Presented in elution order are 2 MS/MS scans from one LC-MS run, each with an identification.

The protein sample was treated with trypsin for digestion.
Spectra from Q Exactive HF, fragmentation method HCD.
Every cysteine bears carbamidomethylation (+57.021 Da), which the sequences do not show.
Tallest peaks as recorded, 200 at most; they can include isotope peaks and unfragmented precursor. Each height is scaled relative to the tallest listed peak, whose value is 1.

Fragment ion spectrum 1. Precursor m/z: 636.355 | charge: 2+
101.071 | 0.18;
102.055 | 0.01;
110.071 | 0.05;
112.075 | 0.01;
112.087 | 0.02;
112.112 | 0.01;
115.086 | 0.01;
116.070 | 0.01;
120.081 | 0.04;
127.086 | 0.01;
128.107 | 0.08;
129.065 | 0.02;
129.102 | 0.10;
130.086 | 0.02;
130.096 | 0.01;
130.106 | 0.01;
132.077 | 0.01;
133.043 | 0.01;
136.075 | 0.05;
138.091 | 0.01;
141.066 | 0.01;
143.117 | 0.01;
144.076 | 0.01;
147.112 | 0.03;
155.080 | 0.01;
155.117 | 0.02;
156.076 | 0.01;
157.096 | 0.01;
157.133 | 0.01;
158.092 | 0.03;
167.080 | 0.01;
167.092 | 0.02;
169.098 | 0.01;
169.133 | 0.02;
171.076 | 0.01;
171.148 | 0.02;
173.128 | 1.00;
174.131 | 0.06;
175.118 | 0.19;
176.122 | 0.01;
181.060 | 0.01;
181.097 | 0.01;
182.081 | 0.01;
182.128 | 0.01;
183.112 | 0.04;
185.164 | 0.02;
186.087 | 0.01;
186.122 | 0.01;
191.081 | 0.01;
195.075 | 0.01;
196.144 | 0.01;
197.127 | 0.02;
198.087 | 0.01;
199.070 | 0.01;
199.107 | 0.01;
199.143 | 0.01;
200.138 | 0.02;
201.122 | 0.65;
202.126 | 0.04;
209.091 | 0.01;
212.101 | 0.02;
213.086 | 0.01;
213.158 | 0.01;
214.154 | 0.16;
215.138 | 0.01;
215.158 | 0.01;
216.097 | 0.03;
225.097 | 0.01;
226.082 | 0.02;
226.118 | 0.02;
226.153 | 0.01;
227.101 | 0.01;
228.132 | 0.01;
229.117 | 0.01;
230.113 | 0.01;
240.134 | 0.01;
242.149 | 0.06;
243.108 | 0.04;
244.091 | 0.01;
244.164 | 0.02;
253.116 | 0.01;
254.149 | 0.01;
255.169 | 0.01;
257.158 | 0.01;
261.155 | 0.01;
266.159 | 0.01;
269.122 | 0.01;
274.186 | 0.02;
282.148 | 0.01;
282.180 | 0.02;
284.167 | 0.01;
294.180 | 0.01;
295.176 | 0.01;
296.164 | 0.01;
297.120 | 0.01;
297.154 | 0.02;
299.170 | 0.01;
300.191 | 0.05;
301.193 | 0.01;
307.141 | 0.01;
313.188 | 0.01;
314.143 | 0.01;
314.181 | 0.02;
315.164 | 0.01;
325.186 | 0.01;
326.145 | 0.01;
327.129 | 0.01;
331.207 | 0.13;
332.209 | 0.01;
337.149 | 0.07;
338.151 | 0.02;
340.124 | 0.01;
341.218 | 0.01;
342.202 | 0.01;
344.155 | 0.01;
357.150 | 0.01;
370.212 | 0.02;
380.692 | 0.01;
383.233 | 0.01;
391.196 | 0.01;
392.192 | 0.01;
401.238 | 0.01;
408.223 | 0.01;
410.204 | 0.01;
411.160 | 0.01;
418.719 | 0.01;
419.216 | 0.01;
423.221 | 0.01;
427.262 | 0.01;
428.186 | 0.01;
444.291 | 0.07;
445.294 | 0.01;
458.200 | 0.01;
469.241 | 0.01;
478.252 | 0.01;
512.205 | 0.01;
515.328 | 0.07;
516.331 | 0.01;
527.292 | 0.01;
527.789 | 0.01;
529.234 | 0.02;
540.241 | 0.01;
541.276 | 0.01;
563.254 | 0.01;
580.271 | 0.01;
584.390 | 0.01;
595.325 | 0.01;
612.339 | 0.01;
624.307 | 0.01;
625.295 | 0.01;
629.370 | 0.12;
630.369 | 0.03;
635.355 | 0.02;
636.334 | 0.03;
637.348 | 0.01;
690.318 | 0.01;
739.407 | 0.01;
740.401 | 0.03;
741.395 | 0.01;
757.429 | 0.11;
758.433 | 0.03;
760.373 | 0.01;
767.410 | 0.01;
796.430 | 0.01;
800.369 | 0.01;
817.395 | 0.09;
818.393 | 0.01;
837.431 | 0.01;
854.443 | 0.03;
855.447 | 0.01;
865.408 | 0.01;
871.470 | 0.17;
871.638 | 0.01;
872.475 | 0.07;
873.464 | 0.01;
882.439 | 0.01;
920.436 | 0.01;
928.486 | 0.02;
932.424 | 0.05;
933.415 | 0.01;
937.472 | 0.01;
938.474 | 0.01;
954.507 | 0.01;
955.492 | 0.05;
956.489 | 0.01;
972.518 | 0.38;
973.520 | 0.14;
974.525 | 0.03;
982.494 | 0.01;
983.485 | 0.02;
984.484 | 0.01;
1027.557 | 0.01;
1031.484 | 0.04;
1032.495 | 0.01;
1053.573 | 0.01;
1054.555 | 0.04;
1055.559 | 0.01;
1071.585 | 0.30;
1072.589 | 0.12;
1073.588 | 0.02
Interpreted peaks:
| m/z | ion |
|---|---|
| 175.118 | y1 |
| 274.186 | y2 |
| 331.207 | y3 |
| 444.291 | y4 |
| 515.328 | y5 |
| 629.370 | y6 |
| 757.429 | y7 |
| 871.470 | y8 |
| 972.518 | y9 |
| 1071.585 | y10 |
| 201.122 | b2 |
| 300.191 | b3 |
| 401.238 | b4 |
| 158.092 | y1-17 |
| 257.158 | y2-17 |
| 314.181 | y3-17 |
| 427.262 | y4-17 |
| 612.339 | y6-17 |
| 740.401 | y7-17 |
| 854.443 | y8-17 |
| 954.507 | y9-18 |
| 955.492 | y9-17 |
| 478.252 | y9-17^2+ |
| 1053.573 | y10-18 |
| 1054.555 | y10-17 |
| 527.292 | y10-18^2+ |
| 183.112 | b2-18 |
| 282.180 | b3-18 |
| 173.128 | a2 |
| 129.102 | int GV-28 |
| 157.096 | int GV |
| 171.148 | int VV-28 |
| 186.087 | int NA |
| 198.087 | int TN-18 |
| 199.143 | int VV |
| 216.097 | int TN |
| 242.149 | int ALG |
| 243.108 | int NQ |
| 297.154 | int VTN-18 |
| 299.170 | int NAL |
| 314.143 | int QNA |
| 315.164 | int VTN |
| 326.145 | int TNQ-18 |
| 341.218 | int ALGV |
| 344.155 | int TNQ |
| 357.150 | int NQN |
| 428.186 | int NQNA |
| 458.200 | int TNQN |
| 101.071 | Q immonium |
| 112.087 | R-17 immonium |
| 130.106 | int GV-28 isotope |
| 174.131 | a2 isotope |
| 176.122 | y1 isotope |
| 202.126 | b2 isotope |
| 301.193 | b3 isotope |
| 332.209 | y3 isotope |
| 445.294 | y4 isotope |
| 516.331 | y5 isotope |
| 527.789 | y10-18^2+ isotope |
| 630.369 | y6 isotope |
| 758.433 | y7 isotope |
| 855.447 | y8-17 isotope |
| 872.475 | y8 isotope |
| 956.489 | y9-17 isotope |
| 973.520 | y9 isotope |
| 974.525 | y9 2nd isotope |
| 1055.559 | y10-17 isotope |
| 1072.589 | y10 isotope |
| 1073.588 | y10 2nd isotope |
Candidate peptides: {"TVVTNQNALGVR": "secure"}

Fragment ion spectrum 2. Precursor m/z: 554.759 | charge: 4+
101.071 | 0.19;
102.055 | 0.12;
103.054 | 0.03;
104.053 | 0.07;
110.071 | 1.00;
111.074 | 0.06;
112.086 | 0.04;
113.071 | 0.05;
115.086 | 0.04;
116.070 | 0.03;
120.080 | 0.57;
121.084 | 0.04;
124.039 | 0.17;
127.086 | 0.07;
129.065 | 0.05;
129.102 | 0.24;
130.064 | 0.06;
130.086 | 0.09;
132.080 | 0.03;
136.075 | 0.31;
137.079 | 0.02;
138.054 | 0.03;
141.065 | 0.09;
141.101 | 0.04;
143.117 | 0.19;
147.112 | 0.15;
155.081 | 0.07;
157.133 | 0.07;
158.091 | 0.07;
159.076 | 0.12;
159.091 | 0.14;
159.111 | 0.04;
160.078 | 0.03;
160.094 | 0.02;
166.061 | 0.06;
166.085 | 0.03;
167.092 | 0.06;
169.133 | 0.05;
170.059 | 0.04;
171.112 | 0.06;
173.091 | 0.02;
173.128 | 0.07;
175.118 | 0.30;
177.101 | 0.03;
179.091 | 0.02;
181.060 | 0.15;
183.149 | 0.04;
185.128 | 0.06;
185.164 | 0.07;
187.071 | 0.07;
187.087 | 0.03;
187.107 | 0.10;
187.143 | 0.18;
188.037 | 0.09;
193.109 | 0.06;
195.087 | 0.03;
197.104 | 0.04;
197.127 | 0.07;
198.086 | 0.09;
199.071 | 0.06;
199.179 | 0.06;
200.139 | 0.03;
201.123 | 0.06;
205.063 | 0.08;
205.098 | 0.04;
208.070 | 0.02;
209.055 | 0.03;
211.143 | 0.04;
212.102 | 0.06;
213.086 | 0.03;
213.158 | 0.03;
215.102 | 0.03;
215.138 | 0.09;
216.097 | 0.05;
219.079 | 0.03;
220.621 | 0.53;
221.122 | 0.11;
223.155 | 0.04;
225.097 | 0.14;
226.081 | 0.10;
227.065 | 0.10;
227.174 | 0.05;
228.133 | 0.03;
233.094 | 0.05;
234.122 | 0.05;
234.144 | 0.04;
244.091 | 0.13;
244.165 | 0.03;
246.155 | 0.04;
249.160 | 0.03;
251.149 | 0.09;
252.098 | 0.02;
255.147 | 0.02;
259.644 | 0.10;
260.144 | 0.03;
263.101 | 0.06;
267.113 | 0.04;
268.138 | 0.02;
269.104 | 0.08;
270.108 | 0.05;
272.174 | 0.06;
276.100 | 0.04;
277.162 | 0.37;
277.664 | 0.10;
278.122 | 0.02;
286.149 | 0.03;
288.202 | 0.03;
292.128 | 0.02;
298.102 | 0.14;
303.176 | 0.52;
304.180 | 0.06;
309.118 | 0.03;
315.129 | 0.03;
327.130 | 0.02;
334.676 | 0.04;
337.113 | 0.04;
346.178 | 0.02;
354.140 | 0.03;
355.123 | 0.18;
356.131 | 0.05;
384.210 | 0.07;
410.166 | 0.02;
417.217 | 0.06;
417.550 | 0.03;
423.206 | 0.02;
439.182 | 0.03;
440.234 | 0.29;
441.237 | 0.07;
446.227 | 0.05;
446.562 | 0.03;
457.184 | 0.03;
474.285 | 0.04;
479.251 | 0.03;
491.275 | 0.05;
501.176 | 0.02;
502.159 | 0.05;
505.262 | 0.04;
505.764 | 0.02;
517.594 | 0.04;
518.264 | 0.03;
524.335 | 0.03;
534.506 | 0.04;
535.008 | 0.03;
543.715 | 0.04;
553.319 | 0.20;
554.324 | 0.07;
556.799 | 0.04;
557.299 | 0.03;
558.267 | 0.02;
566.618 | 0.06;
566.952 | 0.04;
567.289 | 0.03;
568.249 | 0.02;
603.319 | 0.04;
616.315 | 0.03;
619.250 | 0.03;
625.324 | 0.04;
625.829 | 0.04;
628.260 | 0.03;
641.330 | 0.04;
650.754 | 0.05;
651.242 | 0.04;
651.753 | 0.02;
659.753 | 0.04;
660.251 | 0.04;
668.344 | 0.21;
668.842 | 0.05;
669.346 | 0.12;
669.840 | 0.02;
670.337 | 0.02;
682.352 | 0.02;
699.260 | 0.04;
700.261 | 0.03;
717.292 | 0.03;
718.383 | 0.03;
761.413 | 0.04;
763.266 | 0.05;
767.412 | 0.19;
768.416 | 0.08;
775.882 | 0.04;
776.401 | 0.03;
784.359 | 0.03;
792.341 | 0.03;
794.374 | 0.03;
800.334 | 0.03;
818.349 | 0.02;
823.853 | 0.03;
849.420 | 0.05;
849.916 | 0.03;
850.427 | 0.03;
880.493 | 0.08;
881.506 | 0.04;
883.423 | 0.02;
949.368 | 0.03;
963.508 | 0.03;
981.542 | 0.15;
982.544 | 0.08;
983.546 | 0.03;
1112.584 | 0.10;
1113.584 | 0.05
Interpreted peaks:
| m/z | ion |
|---|---|
| 175.118 | y1 |
| 246.155 | y2 |
| 303.176 | y3 |
| 440.234 | y4 |
| 220.621 | y4^2+ |
| 277.162 | y5^2+ |
| 668.344 | y6 |
| 334.676 | y6^2+ |
| 767.412 | y7 |
| 384.210 | y7^2+ |
| 880.493 | y8 |
| 981.542 | y9 |
| 491.275 | y9^2+ |
| 1112.584 | y10 |
| 556.799 | y10^2+ |
| 625.324 | y11^2+ |
| 417.217 | y11^3+ |
| 446.227 | y12^3+ |
| 479.251 | y13^3+ |
| 775.882 | y14^2+ |
| 517.594 | y14^3+ |
| 849.420 | y15^2+ |
| 566.618 | y15^3+ |
| 244.091 | b2 |
| 315.129 | b3 |
| 158.091 | y1-17 |
| 286.149 | y3-17 |
| 423.206 | y4-17 |
| 616.315 | y11-18^2+ |
| 226.081 | b2-18 |
| 227.065 | b2-17 |
| 298.102 | b3-17 |
| 354.140 | b4-18 |
| 355.123 | b4-17 |
| 501.176 | b5-18 |
| 502.159 | b5-17 |
| 763.266 | b7-18 |
| 949.368 | b9-18 |
| 543.715 | b10-18^2+ |
| 659.753 | b12-18^2+ |
| 101.071 | a1 |
| 216.097 | a2 |
| 129.065 | int AG |
| 159.076 | int DA-28 |
| 159.111 | int VS-28 |
| 167.092 | int HG-28 |
| 185.164 | int IV-28 |
| 187.071 | int DA |
| 187.107 | int VS |
| 187.143 | int TI-28 |
| 195.087 | int HG |
| 197.104 | int SH-28 |
| 197.127 | int TI-18 |
| 205.063 | int GM[Oxidation] |
| 205.098 | int MT-28 |
| 213.158 | int IV |
| 215.102 | int DV |
| 215.138 | int TI |
| 223.155 | int LH-28 |
| 225.097 | int SH |
| 233.094 | int MT |
| 251.149 | int LH |
| 263.101 | int FD |
| 269.104 | int HM |
| 276.100 | int AGM[Oxidation] |
| 346.178 | int MTI |
| 457.184 | int SHMT |
| 104.053 | M immonium |
| 110.071 | H immonium |
| 112.086 | R-17 immonium |
| 120.080 | F immonium |
| 111.074 | H immonium isotope |
| 121.084 | F immonium isotope |
| 160.078 | int DA-28 isotope |
| 221.122 | y4^2+ isotope |
| 277.664 | y5^2+ isotope |
| 304.180 | y3 isotope |
| 417.550 | y11^3+ isotope |
| 441.237 | y4 isotope |
| 446.562 | y12^3+ isotope |
| 557.299 | y10^2+ isotope |
| 566.952 | y15^3+ isotope |
| 567.289 | y15^3+ 2nd isotope |
| 625.829 | y11^2+ isotope |
| 660.251 | b12-18^2+ isotope |
| 669.346 | y6 isotope |
| 768.416 | y7 isotope |
| 849.916 | y15^2+ isotope |
| 982.544 | y9 isotope |
| 983.546 | y9 2nd isotope |
| 1113.584 | y10 isotope |
Candidate peptides: {"QDAGM[Oxidation]FDVSHMTIVDLHGAR": "secure"}